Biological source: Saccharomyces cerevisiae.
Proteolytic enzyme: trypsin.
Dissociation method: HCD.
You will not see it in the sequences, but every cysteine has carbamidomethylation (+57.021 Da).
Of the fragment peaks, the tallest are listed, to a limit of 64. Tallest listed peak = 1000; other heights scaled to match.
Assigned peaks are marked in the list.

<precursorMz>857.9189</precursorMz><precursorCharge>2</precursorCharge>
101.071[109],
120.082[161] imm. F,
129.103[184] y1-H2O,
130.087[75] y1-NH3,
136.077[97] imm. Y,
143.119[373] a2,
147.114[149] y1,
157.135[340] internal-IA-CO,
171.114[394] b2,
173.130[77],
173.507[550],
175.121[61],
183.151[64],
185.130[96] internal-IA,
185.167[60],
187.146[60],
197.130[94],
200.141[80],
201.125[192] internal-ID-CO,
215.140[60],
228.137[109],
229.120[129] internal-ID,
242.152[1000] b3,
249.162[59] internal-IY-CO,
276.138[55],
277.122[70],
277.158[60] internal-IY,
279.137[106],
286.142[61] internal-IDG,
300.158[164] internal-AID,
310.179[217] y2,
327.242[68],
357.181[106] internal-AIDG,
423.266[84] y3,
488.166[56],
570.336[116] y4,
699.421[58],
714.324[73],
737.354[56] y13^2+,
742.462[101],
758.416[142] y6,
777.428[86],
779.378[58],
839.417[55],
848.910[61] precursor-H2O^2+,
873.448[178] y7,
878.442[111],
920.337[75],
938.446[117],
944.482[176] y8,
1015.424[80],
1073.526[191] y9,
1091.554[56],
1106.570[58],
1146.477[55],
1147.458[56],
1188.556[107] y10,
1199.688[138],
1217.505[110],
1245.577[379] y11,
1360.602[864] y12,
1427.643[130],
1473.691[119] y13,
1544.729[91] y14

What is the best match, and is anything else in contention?
GIAIDGDEADSTFIYK
Posterior probability: 0.99

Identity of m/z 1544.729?
m/z 1544.729 is assigned as y14, that is, the last 14 residues (AIDGDEADSTFIYK), charge 1+.

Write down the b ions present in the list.
b2 and b3.

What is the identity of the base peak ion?
For m/z 242.152, the assignment is b3: the first 3 residues (GIA), charge 1+.

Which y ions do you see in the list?
y1, y2, y3, y4, y6, y7, y8, y9, y10, y11, y12, y13 and y14.